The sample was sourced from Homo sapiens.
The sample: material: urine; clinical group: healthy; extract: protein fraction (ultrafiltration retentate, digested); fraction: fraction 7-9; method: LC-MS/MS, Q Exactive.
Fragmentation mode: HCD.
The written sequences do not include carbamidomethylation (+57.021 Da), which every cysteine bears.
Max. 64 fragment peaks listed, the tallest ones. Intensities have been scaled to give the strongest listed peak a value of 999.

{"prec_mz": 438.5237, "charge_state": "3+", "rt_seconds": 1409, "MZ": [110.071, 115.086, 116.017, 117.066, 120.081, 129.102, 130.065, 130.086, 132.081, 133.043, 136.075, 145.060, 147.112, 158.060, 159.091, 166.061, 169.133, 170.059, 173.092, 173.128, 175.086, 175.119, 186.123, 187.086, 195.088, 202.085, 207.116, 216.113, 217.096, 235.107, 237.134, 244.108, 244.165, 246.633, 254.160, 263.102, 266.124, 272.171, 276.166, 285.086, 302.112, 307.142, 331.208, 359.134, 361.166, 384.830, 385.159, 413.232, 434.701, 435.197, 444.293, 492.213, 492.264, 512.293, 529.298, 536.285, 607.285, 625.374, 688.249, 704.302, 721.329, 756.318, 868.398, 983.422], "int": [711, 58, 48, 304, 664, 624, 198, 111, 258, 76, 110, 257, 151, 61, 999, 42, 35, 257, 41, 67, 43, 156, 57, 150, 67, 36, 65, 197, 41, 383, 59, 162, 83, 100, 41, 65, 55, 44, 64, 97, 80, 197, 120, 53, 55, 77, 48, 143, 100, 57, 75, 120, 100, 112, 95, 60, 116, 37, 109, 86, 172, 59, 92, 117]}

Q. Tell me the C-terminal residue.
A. It is lysine (K).

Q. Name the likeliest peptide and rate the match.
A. SGWDFNDGKCK
Estimated confidence: confident

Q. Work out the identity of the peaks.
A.
imm W: 159.09
imm F: 120.08
y1-H2O: 129.10
DF-CO internal: 235.11
a2: 117.07
b2: 145.06
y2: 307.14
GW-CO internal: 216.11
y6: 721.33
GW internal: 244.11
y1: 147.11
y8++: 492.21
y8: 983.42
y5: 607.29
y1-NH3: 130.09
y7++: 434.70
y4++: 246.63
y4: 492.26
y7: 868.40
y6-NH3: 704.30
WD internal: 302.11
imm C(cam): 133.04
DF internal: 263.10
GK internal: 186.12
y6++: 361.17
GWD internal: 359.13

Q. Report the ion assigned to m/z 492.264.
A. The ion y4 gives the peak at m/z 492.264; it corresponds to the last 4 residues (GKCK), charge 1+.

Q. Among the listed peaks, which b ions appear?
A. b2.